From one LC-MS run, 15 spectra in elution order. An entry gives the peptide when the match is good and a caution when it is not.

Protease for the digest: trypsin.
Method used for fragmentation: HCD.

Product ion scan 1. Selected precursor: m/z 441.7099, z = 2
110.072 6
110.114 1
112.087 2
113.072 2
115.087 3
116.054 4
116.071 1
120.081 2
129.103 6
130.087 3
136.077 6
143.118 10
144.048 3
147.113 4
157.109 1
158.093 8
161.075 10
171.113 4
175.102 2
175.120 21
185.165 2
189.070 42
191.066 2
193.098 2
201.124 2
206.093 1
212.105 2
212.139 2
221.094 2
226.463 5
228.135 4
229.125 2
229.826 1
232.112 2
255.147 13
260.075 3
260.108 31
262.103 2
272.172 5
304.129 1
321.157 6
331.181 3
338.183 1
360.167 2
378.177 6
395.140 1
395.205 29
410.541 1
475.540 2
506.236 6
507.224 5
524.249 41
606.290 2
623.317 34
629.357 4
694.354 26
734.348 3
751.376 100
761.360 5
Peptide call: MGAVEGYR
Estimated confidence: 99%
Alternative assignments: -
Monoisotopic mass: 881.4065 Da
Matched intensity: 80%
Order not fixed by the main ion series: none
Peak assignments:
112.087  R-NH3 immonium
136.077  Y immonium
143.118  internal-AV-CO
157.109  y1-H2O
158.093  y1-NH3
161.075  a2
171.113  internal-AV
175.120  y1
189.070  b2
193.098  internal-GY-CO
221.094  internal-GY
228.135  internal-GAV
232.112  a3
260.108  b3
321.157  y2-NH3
338.183  y2
378.177  y3-NH3
395.205  y3
506.236  y4-H2O
507.224  y4-NH3
524.249  y4
606.290  y5-NH3
623.317  y5
694.354  y6
734.348  y7-NH3
751.376  y7

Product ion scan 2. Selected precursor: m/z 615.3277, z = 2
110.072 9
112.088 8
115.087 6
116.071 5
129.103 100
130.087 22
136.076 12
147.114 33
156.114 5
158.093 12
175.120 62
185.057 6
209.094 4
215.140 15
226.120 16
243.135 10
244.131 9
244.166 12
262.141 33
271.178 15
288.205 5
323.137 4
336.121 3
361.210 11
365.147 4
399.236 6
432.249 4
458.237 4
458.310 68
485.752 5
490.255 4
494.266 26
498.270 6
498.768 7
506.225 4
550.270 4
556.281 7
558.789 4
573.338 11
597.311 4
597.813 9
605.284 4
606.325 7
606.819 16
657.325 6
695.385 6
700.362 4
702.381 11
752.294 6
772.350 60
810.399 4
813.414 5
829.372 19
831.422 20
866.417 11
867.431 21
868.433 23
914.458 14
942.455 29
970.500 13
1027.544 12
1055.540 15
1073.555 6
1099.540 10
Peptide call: LEREEEGVLR
Estimated confidence: 95%
Alternative assignments: -
Monoisotopic mass: 1228.6412 Da
Matched intensity: 37%
Order not fixed by the main ion series: E6-V8
Peak assignments:
112.088  R-NH3 immonium
158.093  y1-NH3
175.120  y1
215.140  a2
243.135  b2
271.178  y2-NH3
288.205  y2
399.236  b3
485.752  y8-NH3(2+)
494.266  y8(2+)
550.270  y9-NH3(2+)
558.789  y9(2+)
573.338  y5
606.325  prec-H2O(2+)
606.819  prec-NH3(2+)
657.325  b5
702.381  y6
813.414  y7-H2O
831.422  y7
914.458  a8
942.455  b8
970.500  y8-NH3
1027.544  a9
1055.540  b9
1099.540  y9-NH3

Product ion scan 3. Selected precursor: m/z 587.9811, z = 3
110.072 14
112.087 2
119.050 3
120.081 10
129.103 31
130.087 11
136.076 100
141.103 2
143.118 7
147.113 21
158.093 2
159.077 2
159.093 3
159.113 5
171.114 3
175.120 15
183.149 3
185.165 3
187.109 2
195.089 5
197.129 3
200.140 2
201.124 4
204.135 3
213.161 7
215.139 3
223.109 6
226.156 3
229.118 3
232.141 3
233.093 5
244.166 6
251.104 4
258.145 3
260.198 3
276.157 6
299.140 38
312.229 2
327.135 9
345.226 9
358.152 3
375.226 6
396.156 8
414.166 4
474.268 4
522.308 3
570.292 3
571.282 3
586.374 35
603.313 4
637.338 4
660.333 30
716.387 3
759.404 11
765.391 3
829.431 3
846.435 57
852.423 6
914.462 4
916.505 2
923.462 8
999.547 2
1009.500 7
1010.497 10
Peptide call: not identified
Seems to contain ions of: YYSVGEEIGR (2+, m/z 586.78): y1 175.120, y2 232.141, b2 327.135, y3 345.226, b3 414.166, y4 474.268, y5 603.313, y6 660.333, y7 759.404, y8 846.435, y9 1009.500

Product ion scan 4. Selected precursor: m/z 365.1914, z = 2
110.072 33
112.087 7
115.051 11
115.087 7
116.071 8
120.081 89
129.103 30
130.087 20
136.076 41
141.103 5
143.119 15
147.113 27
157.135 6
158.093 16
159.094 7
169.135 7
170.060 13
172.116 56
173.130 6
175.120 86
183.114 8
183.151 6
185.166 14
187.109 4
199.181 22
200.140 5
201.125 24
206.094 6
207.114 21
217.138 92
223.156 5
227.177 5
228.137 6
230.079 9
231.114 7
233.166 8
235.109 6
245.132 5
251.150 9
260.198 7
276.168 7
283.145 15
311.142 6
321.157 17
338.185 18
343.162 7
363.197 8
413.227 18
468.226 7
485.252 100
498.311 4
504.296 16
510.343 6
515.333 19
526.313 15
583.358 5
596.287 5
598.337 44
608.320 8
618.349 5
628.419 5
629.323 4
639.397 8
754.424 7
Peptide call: unassigned

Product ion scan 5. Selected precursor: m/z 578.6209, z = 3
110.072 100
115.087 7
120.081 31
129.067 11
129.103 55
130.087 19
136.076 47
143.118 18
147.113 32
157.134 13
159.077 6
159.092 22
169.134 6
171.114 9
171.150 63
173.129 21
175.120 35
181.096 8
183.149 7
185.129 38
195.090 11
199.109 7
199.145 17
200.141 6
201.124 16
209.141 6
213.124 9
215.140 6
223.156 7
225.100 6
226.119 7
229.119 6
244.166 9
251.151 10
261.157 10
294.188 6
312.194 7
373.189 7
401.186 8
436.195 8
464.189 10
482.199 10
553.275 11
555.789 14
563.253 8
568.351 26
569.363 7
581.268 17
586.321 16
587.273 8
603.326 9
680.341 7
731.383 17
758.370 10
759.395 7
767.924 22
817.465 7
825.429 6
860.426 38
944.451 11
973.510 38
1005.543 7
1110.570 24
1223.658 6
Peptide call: no confident match
Seems to contain ions of: VVEGTGHVPTLLHLEQSNQVR (4+, m/z 579.06): y1 175.120, b2 199.145, b7 680.341, y6 731.383, y7 860.426, y8 973.510, y9 1110.570

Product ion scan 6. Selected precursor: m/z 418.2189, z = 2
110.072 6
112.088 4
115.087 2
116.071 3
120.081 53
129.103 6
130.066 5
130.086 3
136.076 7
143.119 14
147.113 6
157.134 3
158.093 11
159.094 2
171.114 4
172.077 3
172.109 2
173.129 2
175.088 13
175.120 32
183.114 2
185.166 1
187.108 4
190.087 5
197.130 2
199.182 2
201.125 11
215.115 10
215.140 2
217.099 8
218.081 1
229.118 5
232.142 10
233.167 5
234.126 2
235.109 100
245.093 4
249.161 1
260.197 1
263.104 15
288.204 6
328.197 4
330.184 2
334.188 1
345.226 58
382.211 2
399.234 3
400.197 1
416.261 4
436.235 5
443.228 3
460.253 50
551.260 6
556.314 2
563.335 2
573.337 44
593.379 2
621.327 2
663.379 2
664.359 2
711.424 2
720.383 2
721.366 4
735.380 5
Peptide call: DFIDIGR
Estimated confidence: 85%
Alternative assignments: other (prob. 15%)
Monoisotopic mass: 834.4236 Da
Matched intensity: 75%
Order not fixed by the main ion series: D1-F2
Peak assignments:
112.088  R-NH3 immonium
120.081  F immonium
143.119  internal-IG-CO
158.093  y1-NH3
171.114  internal-IG
175.120  y1
201.125  internal-ID-CO
215.115  y2-NH3
229.118  internal-ID
232.142  y2
235.109  a2
245.093  b2-H2O
263.104  b2
328.197  y3-NH3
345.226  y3
443.228  y4-NH3
460.253  y4
556.314  y5-NH3
573.337  y5

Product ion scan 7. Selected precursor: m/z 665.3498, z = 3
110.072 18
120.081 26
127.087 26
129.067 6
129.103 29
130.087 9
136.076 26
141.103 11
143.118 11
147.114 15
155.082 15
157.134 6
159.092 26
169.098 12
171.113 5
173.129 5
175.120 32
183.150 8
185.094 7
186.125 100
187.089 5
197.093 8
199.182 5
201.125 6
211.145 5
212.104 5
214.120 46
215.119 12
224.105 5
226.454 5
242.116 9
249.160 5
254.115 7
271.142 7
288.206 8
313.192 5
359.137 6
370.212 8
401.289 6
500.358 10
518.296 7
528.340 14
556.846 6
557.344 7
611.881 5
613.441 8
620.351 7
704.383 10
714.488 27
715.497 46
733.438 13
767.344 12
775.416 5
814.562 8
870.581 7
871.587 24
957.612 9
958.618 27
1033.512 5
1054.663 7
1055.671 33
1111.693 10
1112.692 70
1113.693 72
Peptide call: AILGHGAIPMGSNAWETLR
Estimated confidence: 85%
Alternative assignments: other (prob. 15%)
Monoisotopic mass: 1993.0204 Da
Matched intensity: 24%
Order not fixed by the main ion series: A1-A7, P9-M10, G11-N13, E16-T17
Peak assignments:
110.072  H immonium
157.134  a2
159.092  W immonium
175.120  y1
186.125  y3-H2O(2+)
288.206  y2
518.296  y4
620.351  b7
704.383  y5
733.438  b8
775.416  y6
1033.512  y9

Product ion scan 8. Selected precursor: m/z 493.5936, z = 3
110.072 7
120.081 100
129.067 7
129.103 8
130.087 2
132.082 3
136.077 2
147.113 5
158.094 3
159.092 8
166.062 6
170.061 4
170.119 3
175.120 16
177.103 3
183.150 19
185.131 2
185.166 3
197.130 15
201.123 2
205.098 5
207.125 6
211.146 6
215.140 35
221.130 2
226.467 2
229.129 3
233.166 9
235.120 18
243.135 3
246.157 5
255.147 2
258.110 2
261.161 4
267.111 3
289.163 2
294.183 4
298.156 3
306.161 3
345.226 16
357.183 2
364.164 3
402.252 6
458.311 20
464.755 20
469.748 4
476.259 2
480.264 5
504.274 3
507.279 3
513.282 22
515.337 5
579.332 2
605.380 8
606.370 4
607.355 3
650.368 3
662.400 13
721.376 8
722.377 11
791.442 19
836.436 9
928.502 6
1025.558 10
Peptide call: WKLDDDTFLVAR
Estimated confidence: 90%
Alternative assignments: -
Monoisotopic mass: 1477.7565 Da
Matched intensity: 34%
Order not fixed by the main ion series: W1-K2, L3-T7
Peak assignments:
120.081  F immonium
158.094  b2(2+)
159.092  W immonium
175.120  y1
229.129  y2-NH3
246.157  y2
298.156  b2-NH3
345.226  y3
458.311  y4
605.380  y5
Probably mixed in: FGEAVWFK (2+, m/z 492.25): y1 147.113, b2 205.098, y2 294.183, y3 480.264, y4 579.332, y5 650.368, y7 836.436

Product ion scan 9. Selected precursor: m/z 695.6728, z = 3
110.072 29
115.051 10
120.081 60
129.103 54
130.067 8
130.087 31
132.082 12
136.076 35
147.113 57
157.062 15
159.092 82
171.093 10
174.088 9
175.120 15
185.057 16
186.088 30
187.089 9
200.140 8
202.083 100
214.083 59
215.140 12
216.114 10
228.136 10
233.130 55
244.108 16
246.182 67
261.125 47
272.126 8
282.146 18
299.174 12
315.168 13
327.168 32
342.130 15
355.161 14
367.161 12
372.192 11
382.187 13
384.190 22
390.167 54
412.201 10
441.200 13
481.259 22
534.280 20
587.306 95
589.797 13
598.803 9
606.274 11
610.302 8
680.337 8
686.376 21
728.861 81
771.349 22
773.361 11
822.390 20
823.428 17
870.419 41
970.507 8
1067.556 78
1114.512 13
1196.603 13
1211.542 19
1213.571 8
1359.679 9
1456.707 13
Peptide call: not identified

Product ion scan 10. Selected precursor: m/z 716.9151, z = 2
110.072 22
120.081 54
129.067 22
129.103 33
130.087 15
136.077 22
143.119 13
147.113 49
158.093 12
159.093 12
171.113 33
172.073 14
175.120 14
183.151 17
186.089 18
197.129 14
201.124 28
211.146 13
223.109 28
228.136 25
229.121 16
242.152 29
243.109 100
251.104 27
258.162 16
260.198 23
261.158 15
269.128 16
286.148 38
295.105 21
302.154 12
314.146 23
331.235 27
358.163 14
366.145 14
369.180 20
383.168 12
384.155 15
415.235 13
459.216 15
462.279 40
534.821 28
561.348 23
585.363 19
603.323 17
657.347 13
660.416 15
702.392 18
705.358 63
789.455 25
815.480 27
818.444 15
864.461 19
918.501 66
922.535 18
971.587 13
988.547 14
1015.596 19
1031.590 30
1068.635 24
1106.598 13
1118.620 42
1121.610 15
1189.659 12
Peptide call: unassigned

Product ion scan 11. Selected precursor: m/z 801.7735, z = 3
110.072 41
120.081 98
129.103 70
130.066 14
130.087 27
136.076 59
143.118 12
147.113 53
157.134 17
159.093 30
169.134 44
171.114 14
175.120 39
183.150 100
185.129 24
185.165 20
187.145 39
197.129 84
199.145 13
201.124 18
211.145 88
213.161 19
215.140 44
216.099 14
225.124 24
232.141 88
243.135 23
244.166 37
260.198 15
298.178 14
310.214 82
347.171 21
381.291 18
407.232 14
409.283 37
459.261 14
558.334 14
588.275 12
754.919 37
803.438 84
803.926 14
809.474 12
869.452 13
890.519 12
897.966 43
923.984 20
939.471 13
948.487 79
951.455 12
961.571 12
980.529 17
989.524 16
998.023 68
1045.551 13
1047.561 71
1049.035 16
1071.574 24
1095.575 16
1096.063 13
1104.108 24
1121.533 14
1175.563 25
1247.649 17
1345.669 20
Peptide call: VPIVVTGNDFSTLYAPLIRDGR
Estimated confidence: 90%
Alternative assignments: -
Monoisotopic mass: 2402.2958 Da
Matched intensity: 62%
Order not fixed by the main ion series: V1-P2, N8-D9, F10-R19
Peak assignments:
120.081  F immonium
136.076  Y immonium
169.134  a2
175.120  y1
183.150  internal-PI-CO
185.165  internal-IV-CO
187.145  internal-TL-CO
197.129  b2
199.145  internal-VV
201.124  internal-VT
211.145  internal-PI
213.161  internal-IV
215.140  internal-TL
232.141  y2
243.135  y4-H2O(2+)
310.214  b3
347.171  y3
381.291  a4
409.283  b4
754.919  y13(2+)
803.926  y14-NH3(2+)
809.474  y7-NH3
869.452  y15(2+)
897.966  y16(2+)
948.487  y17(2+)
998.023  y18(2+)
1047.561  y19(2+)
1104.108  y20(2+)

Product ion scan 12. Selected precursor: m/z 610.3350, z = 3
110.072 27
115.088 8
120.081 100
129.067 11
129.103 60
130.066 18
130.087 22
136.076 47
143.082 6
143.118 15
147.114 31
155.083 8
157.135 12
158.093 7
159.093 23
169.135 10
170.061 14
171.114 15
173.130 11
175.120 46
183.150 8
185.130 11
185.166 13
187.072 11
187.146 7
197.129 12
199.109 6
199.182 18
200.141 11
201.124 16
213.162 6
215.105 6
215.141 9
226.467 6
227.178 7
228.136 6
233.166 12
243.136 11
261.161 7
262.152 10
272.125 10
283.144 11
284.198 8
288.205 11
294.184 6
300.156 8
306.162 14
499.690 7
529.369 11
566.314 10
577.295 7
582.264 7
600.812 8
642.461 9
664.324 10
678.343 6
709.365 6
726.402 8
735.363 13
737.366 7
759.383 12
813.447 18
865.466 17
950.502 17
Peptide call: unassigned

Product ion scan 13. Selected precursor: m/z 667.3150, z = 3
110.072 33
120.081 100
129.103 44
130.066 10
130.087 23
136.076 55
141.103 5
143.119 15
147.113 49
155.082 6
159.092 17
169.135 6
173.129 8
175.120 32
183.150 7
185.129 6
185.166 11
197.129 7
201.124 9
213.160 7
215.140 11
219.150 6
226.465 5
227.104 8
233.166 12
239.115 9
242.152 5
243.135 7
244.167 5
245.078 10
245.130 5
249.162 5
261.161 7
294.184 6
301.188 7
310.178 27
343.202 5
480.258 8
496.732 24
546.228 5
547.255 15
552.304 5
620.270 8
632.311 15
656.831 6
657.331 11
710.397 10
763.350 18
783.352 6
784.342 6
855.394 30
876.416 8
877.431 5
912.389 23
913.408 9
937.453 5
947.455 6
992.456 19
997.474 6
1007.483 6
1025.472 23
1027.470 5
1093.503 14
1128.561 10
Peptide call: VFQGFMVDEALMEMAGPK
Estimated confidence: 90%
Alternative assignments: -
Monoisotopic mass: 1998.9253 Da
Matched intensity: 30%
Order not fixed by the main ion series: V1-L11, E13-A15
Peak assignments:
120.081  F immonium
129.103  y1-H2O
130.087  y1-NH3
147.113  y1
219.150  a2
244.167  y2
301.188  y3
632.311  y6
763.350  y7

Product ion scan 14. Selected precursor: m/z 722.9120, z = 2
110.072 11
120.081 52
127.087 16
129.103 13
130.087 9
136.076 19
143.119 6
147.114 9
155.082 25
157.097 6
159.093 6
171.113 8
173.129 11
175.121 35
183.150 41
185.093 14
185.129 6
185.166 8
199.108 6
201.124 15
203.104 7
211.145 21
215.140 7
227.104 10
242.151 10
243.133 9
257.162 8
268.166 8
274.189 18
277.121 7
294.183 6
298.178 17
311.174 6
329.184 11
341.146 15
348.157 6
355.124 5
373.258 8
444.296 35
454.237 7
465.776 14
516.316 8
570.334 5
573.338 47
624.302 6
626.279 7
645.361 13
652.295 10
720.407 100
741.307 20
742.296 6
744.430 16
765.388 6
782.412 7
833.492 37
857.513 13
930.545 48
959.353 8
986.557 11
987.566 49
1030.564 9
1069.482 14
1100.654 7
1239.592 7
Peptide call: TTLVFALEYLFK
Estimated confidence: 65%
Alternative assignments: other (prob. 35%)
Peak assignments:
120.081  F immonium
129.103  y1-H2O
130.087  y1-NH3
136.076  Y immonium
147.114  y1
185.093  b2-H2O
203.104  b2
294.183  y2
298.178  b3-H2O
570.334  y4
1030.564  y8
Probably mixed in: AGLSPENLGDDLGPLFEAVVR (3+, m/z 723.71): y1 175.121, b3 242.151, y2 274.189, b4 329.184, y3 373.258, y4 444.296, y5 573.338, y6 720.407, b8 782.412, y7 833.492, y8 930.545, y9 987.566, b11 1069.482, y10 1100.654, b13 1239.592

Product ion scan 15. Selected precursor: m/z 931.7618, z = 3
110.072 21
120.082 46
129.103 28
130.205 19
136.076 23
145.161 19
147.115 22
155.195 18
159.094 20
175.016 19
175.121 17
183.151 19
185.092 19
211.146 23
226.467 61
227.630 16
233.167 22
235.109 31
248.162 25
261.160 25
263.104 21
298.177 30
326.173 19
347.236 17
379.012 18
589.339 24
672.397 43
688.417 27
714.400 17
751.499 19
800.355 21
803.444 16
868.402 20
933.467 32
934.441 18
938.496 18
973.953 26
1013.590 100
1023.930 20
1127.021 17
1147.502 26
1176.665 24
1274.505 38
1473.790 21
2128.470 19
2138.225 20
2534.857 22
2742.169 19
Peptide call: no confident match